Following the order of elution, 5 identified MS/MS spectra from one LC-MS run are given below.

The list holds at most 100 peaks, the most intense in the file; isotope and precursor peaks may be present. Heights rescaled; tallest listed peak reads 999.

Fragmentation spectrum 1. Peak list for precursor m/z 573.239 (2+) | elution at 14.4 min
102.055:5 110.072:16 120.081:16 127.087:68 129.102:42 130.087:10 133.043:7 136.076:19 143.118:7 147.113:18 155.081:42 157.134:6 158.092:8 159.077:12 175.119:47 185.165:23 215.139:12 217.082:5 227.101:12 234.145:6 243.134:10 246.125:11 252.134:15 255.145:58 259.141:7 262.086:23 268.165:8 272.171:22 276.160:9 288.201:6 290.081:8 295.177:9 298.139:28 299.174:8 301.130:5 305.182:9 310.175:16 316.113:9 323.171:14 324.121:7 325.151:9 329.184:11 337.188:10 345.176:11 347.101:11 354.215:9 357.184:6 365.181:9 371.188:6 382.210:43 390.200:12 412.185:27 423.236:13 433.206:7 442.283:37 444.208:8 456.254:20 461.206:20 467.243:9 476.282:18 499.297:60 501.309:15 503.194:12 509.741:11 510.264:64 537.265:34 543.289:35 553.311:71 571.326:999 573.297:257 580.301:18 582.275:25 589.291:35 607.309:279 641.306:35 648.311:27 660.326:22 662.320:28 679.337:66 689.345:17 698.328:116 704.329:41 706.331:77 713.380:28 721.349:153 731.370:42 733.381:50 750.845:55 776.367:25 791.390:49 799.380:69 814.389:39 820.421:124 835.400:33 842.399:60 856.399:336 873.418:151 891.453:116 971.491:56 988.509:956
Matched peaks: 102.055 imm E, 120.081 imm F, 133.043 a1+, 158.092 y1-NH3+, 175.119 y1+, 259.141 y2-NH3+, 262.086 a2+, 290.081 b2+, 347.101 b3+, 423.236 y3+, 510.264 y4+, 641.306 y5+, 698.328 y6+, 799.380 y7+, 856.399 y8+
Peptide: C(cam)EGTGMSFTR
ID confidence: very likely, 90%

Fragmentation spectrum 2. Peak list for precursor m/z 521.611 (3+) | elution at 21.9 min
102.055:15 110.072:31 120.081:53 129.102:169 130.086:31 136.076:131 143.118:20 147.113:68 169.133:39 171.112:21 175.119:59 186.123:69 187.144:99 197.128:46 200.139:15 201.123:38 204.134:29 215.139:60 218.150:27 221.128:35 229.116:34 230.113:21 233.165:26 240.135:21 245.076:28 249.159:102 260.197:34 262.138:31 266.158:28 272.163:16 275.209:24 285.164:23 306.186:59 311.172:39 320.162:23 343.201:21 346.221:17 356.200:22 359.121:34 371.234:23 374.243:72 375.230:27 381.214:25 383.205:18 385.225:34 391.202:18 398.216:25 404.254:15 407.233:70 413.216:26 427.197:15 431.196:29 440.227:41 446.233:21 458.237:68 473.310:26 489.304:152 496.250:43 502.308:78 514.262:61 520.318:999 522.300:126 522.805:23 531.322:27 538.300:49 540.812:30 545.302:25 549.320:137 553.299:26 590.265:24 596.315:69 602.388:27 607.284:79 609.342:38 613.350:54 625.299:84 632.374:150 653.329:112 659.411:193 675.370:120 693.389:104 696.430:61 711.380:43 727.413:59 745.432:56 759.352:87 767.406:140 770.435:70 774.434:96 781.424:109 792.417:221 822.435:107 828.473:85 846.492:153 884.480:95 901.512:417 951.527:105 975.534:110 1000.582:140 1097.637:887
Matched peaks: 102.055 imm E, 129.102 y1-H2O+, 130.086 y1-NH3+, 136.076 imm Y, 147.113 y1+, 186.123 y2-H2O+, 187.144 a2+, 197.128 b2-H2O+, 204.134 y2+, 215.139 b2+, 374.243 y4+, 473.310 y5+, 496.250 b5-H2O+, 514.262 b5+, 625.299 b7-NH3+, 693.389 y7+, 822.435 y8+
Peptide: TIANNAGVEGYVAVGK
ID confidence: very likely, 90%

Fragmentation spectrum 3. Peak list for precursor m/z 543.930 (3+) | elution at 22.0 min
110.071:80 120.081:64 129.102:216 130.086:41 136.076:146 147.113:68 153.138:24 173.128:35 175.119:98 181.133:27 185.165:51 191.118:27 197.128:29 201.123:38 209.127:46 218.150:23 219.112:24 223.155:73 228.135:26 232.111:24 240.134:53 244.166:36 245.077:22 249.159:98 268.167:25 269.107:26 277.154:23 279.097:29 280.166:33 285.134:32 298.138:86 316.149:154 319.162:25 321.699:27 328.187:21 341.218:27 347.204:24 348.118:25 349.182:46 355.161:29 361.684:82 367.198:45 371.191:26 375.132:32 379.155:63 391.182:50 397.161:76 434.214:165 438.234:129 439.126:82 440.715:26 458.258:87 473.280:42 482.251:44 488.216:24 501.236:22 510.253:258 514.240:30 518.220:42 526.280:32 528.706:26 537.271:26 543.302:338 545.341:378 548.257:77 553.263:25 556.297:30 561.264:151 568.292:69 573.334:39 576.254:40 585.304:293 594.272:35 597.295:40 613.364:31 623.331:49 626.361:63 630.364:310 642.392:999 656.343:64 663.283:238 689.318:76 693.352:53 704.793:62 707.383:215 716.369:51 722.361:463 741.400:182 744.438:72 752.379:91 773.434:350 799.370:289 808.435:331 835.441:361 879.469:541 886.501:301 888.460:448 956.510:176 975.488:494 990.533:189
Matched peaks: 110.071 imm H, 120.081 imm F, 129.102 y1-H2O+, 130.086 y1-NH3+, 136.076 imm Y, 147.113 y1+, 240.134 b2-H2O+, 361.684 y6++, 367.198 y3+, 438.234 y4+, 514.240 b8-H2O++, 518.220 b4-H2O+, 585.304 y5+, 722.361 y6+, 835.441 y7+
Peptide: EKYDC(cam)VIHFAGYK
ID confidence: near certain, 99%
Likely co-fragmented peptide: LSDMPVAISR, 2+, precursor 544.79. Ions: 175.119 y1+, 201.123 b2+, 316.149 b3+, 545.341 y5+, 642.392 y6+, 773.434 y7+, 888.460 y8+, 975.488 y9+

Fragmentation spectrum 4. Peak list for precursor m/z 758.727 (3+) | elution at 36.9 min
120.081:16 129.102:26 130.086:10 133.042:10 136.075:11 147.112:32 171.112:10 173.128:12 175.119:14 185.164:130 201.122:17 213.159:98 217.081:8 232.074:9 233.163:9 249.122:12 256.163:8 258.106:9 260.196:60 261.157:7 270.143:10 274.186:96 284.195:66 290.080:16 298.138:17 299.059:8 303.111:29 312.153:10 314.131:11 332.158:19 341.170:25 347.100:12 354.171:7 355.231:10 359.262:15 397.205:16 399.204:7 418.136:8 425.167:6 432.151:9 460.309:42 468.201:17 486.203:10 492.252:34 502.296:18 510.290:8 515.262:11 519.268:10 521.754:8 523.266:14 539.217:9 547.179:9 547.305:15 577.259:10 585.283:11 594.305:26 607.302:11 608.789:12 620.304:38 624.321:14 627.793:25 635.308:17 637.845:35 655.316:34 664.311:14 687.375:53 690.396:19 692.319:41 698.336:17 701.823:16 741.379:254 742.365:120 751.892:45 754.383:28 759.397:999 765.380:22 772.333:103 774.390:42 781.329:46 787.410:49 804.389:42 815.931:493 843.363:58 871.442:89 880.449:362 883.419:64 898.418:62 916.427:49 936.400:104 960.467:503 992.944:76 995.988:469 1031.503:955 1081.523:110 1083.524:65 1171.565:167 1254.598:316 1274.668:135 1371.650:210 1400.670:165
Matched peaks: 129.102 y1-H2O+, 130.086 y1-NH3+, 133.042 imm C(cam), 147.112 y1+, 171.112 int VA, 173.128 int TV-CO, 185.164 a2+, 201.122 int TV, 213.159 b2+, 232.074 int AC(cam), 258.106 int EGA, 260.196 y2+, 284.195 b3+, 290.080 int C(cam)E, 303.111 int AAC(cam), 347.100 int C(cam)EG, 355.231 b4+, 359.262 y3+, 418.136 int AC(cam)EG, 432.151 int AAC(cam)E, 460.309 y4+, 515.262 b5+, 637.845 y11++, 687.375 y12++, 690.396 y6+, 751.892 y13++, 787.410 y14++, 815.931 y15++, 871.442 y16-H2O++, 880.449 y16++, 960.467 y17++, 995.988 y18++, 1031.503 y19++, 1274.668 y11+
Peptide: LVAAC(cam)EGAEVAERVETETVIK
ID confidence: near certain, 99%
Likely co-fragmented peptide: FLGNSLEVYPYGR, 2+, precursor 757.88. Ions: 175.119 y1+, 261.157 b2+, 492.252 y4+, 655.316 y5+, 754.383 y6+, 883.419 y7+, 1254.598 y11+

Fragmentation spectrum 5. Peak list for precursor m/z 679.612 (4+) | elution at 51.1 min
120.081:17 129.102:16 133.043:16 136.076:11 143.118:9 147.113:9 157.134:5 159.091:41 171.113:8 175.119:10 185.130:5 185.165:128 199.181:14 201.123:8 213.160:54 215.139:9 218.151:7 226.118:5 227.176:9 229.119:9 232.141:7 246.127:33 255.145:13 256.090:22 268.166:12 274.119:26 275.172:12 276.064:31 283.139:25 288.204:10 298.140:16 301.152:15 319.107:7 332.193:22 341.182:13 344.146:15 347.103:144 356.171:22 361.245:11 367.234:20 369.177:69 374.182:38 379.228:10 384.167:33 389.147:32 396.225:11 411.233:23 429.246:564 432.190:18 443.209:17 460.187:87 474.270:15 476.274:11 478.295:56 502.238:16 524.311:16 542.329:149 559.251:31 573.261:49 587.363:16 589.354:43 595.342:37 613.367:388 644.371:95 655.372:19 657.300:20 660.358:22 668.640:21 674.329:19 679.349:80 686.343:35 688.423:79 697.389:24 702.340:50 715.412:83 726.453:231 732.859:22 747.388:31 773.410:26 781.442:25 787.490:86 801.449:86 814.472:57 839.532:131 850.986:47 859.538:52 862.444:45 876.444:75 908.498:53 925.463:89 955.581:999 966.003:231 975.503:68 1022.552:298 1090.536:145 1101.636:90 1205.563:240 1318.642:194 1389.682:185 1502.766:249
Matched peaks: 120.081 imm F, 129.102 y1-H2O+, 133.043 imm C(cam), 147.113 y1+, 185.165 a2+, 201.123 y2-NH3+, 213.160 b2+, 218.151 y2+, 268.166 int LPG, 275.172 y3+, 283.139 int PGGA, 332.193 y4+, 344.146 int IDD, 347.103 int ADC(cam), 389.147 int DC(cam)L, 429.246 y5+, 460.187 int ADC(cam)L, 542.329 y6+, 559.251 b5+, 613.367 y7+, 726.453 y8+, 801.449 y15++, 839.532 y9+, 850.986 y16++, 908.498 y17++, 966.003 y18++, 1022.552 y19++, 1101.636 y11+
Peptide: IVADC(cam)LIDDVKDKEFDLIALPGGAK
ID confidence: near certain, 99%
Likely co-fragmented peptide: AGSWPAVVLDTLK, 2+, precursor 678.88. Ions: 361.245 y3+, 476.274 y4+, 589.354 y5+, 688.423 y6+, 787.490 y7+, 955.581 y9+

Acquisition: Material from Polytomella sp. SAG 198.80 was analysed. Total cell proteins stacked in 12% SDS-PAGE, in-gel trypsin digestion; nanoLC-MS/MS on Ultimate 3000 RSLCnano with C18 column (80 min gradient) and Q Exactive HF; label-free MS1 quantification. Recorded for this sample: strain: SAG 198.80; material: cells; medium: HBP medium with butyrate (1 gC/L); time: exponential growth phase. The proteins underwent trypsin digestion. MS instrument: Q Exactive HF.